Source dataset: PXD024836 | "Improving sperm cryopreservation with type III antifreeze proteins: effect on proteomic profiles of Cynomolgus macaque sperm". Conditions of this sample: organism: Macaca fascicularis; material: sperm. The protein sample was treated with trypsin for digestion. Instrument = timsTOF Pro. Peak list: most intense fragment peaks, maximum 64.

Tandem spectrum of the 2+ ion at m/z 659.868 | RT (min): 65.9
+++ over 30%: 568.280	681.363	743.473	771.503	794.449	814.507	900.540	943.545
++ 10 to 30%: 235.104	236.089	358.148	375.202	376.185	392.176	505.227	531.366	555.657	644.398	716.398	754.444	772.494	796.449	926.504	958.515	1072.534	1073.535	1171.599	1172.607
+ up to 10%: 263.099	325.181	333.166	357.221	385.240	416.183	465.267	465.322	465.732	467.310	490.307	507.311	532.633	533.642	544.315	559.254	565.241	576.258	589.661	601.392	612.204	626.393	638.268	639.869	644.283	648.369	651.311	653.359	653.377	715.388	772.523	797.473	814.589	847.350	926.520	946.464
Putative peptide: DFLEAVNK[+43.0058]VIK
Est. probability: 0.75
Not ruled out: DFLEAVNKVIK[+43.0058] 0.10
Precursor neutral mass: 1317.721 Da
Peaks accounted for, assuming the first:
y(7)	814.507
y(8)	943.545
y(6)	743.473
a(2)	235.104
b(4)	505.227
b(10)	1172.607
y(5)	644.398
b(3)	376.185
b(2)	263.099
y(7)-NH3	797.473
b(5)	576.258
y(8)-NH3	926.520